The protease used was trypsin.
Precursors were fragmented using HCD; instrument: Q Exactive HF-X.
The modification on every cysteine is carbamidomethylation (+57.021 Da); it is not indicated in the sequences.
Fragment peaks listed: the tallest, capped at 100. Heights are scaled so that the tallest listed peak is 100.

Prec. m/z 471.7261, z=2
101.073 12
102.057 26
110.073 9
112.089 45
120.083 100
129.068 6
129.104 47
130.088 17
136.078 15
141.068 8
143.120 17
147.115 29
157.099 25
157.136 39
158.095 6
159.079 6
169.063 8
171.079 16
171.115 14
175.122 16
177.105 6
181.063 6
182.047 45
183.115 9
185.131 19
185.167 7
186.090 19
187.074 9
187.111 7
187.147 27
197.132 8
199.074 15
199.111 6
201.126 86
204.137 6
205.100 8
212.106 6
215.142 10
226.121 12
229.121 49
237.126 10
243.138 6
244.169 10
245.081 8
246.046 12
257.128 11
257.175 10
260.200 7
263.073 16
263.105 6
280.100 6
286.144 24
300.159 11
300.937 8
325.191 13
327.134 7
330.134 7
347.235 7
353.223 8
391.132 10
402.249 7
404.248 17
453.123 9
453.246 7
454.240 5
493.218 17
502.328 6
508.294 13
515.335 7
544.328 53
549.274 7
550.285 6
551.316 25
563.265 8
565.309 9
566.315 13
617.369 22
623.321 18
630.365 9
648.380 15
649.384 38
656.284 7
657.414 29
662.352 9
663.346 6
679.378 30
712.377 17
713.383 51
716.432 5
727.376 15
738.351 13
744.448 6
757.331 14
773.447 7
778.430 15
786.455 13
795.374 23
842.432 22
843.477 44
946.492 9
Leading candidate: FGDDGLYR, 90%
Modified residues: none | Molecular formula: C42H59N11O14 | Monoisotopic mass: 941.4243 Da | Error: +14.2 ppm | Intensity explained: 16% | From protein: Alpha-glucosidase (RAK27_08045, A0AAW9K5S9) | Position in protein: 347-354 | Measured neutral mass: 941.438 Da
Explained peaks: 120.083 -> immonium F; 112.089 -> immonium R-NH3; 795.374 -> y7; 623.321 -> y5; 175.122 -> y1; 136.078 -> immonium Y; 508.294 -> y4; 738.351 -> y6; 205.100 -> b2; 158.095 -> y1-NH3; 177.105 -> a2
Probably mixed in: VGELAANIR, charge 2, m/z 471.78; its peaks: 157.099 -> b2; 286.144 -> b3; 402.249 -> y3; 544.328 -> y5; 657.414 -> y6; 786.455 -> y7; 843.477 -> y8